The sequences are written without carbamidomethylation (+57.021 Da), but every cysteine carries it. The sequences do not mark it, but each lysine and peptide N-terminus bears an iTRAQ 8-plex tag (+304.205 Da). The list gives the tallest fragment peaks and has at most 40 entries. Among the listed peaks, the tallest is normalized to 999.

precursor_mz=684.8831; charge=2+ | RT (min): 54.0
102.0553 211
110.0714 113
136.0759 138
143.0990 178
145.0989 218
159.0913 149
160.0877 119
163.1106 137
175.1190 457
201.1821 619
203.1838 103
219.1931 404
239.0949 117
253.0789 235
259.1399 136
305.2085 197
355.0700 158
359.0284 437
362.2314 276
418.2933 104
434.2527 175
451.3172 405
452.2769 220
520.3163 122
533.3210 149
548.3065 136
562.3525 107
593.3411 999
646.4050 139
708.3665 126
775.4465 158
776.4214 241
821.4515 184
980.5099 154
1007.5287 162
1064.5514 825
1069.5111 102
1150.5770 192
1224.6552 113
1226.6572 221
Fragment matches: 159.0913 Imm-W | 175.1190 y1 | 259.1399 y2-NH3 | 362.2314 b1 | 520.3163 a2 | 548.3065 b2 | 593.3411 y5 | 708.3665 y6 | 776.4214 b4 | 821.4515 y7 | 980.5099 b6 | 1007.5287 y8
ID: GWLDGFLTR
Confidence: 99%
Other contenders: none
PTMs: only the fixed ones
Monoisotopic mass: 1367.7504 Da
Error: +0.9 ppm
Explained intensity: 33%
Bond coverage: 6 of 8
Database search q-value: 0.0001
Protein: Glutathione S-transferase (C7M84_014564, A0A3R7Q373)
Location: 199-207
Organism: Penaeus vannamei
Precursor neutral mass: 1367.752 Da

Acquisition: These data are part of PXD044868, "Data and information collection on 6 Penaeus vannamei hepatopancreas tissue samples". Sample from Penaeus vannamei. Digestion protease: trypsin. Mass spectrometer used: Q Exactive HF.